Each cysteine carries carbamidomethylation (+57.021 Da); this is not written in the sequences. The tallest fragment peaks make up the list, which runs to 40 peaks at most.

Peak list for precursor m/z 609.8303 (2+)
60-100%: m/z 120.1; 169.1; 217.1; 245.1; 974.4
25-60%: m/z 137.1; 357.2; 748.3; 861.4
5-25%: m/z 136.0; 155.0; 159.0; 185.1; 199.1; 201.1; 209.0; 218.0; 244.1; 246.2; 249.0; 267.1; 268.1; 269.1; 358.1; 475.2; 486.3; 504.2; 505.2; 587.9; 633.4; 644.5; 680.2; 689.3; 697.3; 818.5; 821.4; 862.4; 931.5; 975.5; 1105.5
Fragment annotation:
mz,ion
155.0,y1
357.2,y3
504.2,y4
633.4,y5
748.3,y6
861.4,y7
974.4,y8
1105.5,y9
245.1,b2
862.4,b7
137.1,y1-H2O
486.3,y4-H2O
697.3,b6-H2O
217.1,a2
120.1,imm(F)
975.5,y8 isotope
Match: IMLLDEFTTK(+8.01)
Confidence in the match: very strong
Modified residues: a heavy SILAC label on K10
Elemental formula: C49[13C]6H91N9[15N]2O17S
Theoretical neutral mass: 1217.6457 Da
Precursor error: +0.3 ppm
Bonds covered: 8 of 9
Order not fixed by the main ion series: none

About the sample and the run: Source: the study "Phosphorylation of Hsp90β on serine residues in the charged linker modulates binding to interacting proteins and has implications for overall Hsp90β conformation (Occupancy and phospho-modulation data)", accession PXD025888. The analysed material came from Homo sapiens. Instrument for these spectra: Orbitrap Fusion. Fragment tolerance: 0.5 m/z.